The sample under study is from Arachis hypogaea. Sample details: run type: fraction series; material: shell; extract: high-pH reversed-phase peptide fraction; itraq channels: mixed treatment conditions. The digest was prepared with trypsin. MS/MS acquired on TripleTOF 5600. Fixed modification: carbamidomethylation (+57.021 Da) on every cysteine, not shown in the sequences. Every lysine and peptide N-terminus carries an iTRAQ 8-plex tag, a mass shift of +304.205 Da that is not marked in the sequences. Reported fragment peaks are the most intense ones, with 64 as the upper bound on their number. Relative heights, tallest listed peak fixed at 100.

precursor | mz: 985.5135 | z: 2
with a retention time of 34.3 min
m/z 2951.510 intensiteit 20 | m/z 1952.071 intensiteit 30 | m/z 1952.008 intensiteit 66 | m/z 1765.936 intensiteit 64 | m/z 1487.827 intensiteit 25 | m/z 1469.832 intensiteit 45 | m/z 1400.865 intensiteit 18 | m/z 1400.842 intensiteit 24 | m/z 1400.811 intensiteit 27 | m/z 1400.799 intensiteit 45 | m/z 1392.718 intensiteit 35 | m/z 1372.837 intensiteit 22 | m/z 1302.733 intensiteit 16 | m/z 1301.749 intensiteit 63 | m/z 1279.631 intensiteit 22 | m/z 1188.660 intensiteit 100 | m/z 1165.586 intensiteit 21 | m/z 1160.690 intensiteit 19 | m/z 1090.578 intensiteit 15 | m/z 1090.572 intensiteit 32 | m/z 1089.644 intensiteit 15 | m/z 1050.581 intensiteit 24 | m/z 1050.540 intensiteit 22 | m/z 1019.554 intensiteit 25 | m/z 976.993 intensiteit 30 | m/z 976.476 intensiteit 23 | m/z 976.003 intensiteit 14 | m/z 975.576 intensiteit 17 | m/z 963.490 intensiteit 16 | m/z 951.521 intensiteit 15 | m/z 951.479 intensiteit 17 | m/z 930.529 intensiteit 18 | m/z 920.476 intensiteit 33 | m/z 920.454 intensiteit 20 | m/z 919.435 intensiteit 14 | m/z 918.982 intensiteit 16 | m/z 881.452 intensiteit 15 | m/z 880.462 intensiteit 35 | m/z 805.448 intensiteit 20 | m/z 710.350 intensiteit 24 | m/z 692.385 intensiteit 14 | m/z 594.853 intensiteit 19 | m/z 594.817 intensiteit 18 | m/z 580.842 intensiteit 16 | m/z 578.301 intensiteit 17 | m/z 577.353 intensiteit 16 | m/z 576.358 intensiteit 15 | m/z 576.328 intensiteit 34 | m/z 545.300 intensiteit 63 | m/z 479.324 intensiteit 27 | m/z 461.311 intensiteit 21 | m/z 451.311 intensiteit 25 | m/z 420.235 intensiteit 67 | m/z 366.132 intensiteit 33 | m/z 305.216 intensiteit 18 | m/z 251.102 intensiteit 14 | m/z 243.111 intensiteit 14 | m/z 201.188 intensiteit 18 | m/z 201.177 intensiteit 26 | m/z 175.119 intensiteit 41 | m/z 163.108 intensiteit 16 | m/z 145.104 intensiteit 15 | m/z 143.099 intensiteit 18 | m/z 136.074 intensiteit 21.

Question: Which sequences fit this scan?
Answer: DGTLNDVAGLYSGLDR
Match confidence: 99%

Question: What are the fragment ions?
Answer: b1 420.24; y1 175.12; y8 880.46; y13 1392.72; b8 1090.57; parent-NH3 2+ 976.99; y6 710.35; y10 1050.54; y12 1279.63; imm Y 136.07; y11 1165.59; b5 805.45; b6 920.45; y9 951.48; b3 578.30

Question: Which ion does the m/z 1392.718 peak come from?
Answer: For m/z 1392.718, the assignment is y13: the last 13 residues (LNDVAGLYSGLDR), charge 1+.

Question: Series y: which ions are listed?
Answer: y1, y6, y8, y9, y10, y11, y12 and y13.

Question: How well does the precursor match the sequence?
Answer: Computed m/z 985.5102, giving +3.3 ppm error.